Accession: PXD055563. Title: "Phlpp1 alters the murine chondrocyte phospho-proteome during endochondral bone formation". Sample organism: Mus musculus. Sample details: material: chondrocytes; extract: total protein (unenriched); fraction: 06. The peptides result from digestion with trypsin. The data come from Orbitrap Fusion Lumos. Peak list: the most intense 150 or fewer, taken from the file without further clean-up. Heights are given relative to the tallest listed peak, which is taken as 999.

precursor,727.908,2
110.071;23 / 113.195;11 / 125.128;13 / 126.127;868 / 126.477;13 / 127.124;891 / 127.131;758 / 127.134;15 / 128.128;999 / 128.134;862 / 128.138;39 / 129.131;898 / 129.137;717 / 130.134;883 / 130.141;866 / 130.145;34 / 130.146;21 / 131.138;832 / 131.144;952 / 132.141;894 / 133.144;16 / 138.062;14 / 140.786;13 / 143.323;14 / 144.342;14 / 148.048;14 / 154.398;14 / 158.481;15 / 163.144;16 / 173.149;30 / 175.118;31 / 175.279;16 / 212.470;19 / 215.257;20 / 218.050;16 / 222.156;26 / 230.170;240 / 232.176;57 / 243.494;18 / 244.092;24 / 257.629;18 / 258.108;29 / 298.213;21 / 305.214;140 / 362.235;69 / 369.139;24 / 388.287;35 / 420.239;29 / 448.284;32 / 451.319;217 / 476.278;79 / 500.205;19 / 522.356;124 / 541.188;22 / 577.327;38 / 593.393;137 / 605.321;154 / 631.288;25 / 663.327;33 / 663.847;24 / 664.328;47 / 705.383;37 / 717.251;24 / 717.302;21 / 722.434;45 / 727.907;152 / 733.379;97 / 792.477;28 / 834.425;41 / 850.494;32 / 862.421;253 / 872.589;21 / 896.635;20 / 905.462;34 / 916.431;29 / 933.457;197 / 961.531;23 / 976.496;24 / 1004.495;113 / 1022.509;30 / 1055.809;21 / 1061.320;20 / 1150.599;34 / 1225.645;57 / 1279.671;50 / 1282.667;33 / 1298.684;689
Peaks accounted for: 451.32 is y1 +K[TMTpro]; 522.36 is y2 +A; 593.39 is y3 +A; 722.43 is y4 +E; 850.49 is y5 +Q; 362.24 is b1 +[TMTpro]-G; 476.28 is b2 +N; 605.32 is b3 +E; 733.38 is b4 +Q; 862.42 is b5 +E; 933.46 is b6 +A; 1004.50 is b7 +A; 961.53 is y6-H2O; 916.43 is b6-NH3; 448.28 is a2; 577.33 is a3; 705.38 is a4; 834.43 is a5; 905.46 is a6; 976.50 is a7; 727.91 is precursor 2+; 244.09 is NE internal; 258.11 is EQ internal; 305.21 is intact tag; 126.13 is reporter ion; 127.12 is reporter ion; 127.13 is reporter ion; 127.13 is reporter ion; 128.13 is reporter ion; 128.13 is reporter ion; 128.14 is reporter ion; 129.13 is reporter ion; 129.14 is reporter ion; 130.13 is reporter ion; 130.14 is reporter ion; 130.15 is reporter ion; 130.15 is reporter ion; 131.14 is reporter ion; 131.14 is reporter ion; 132.14 is reporter ion; 133.14 is reporter ion
Interpretation: [TMTpro]-GNEQEAAK[TMTpro]
Estimated confidence: 99%
Mods: a TMTpro tag on the N-terminus and a TMTpro tag on K8 | Explained intensity: 86% | Backbone bonds with an ion: 7 of 7 | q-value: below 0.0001 | Protein's organism: Mus musculus | Measured neutral mass: 1453.801 Da | Order not shown by the fragments: none